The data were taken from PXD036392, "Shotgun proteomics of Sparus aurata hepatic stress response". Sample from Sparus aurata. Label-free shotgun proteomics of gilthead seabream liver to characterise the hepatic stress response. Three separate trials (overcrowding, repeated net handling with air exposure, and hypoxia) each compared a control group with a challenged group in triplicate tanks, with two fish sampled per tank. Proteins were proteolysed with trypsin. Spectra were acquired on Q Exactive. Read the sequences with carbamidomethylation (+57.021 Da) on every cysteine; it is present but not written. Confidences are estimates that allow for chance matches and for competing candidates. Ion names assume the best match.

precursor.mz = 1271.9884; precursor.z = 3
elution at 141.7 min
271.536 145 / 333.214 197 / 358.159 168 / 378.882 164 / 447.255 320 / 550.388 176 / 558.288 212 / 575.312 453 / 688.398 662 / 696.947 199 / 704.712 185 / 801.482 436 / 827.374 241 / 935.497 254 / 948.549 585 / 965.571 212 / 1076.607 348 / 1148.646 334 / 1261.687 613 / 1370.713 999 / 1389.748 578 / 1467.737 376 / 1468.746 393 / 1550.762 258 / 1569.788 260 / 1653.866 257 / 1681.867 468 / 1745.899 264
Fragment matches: 333.214 = y3, 358.159 = b3, 447.255 = y4, 558.288 = y5-17, 575.312 = y5, 688.398 = y6, 801.482 = y7, 948.549 = y8, 1076.607 = y9, 1261.687 = y11, 1389.748 = y12, 1467.737 = b13, 1468.746 = b13 iso1, 1550.762 = b14-18, 1653.866 = a15, 1681.867 = b15, 1745.899 = y15
Matches: {"IDEPLEGSEDRIITITGTQDQIQNAQFLLQNSVK": 0.90}
Formula: C164H269N45O59
Calculated mass: 3812.9432 Da
Mass error: +0.0 ppm
Backbone bonds with an ion: 13 of 33